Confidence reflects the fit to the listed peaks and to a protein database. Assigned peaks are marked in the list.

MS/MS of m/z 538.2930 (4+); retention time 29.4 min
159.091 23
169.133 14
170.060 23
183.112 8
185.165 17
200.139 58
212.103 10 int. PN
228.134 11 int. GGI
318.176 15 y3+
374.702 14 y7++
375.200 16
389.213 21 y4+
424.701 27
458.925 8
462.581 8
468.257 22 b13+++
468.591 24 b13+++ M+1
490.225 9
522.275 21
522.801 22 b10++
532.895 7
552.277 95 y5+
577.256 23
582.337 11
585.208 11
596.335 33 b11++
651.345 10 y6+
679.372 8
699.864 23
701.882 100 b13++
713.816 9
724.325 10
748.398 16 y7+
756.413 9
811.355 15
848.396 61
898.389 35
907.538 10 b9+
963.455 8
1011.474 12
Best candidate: KGGIITISHHFPNPVYAGNK
Conf.: 90%
Next best: n/a
Modifications: none; Mass error: -0.2 ppm; Share of listed intensity explained: 46%; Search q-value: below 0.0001; Species: Nezara viridula; Neutral mass: 2149.143 Da; Residues whose order the peaks leave open: K1-H9, P12-N13, G18-K20

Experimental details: Sample origin: Nezara viridula. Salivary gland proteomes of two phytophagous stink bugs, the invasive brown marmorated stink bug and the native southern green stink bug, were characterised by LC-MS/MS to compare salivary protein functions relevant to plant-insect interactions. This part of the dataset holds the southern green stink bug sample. Sample conditions: material: salivary glands; sex and stage: mature female; extract: soluble protein extract, trypsin digest. The enzyme used for digestion was trypsin. The measurements were made on Q Exactive Plus.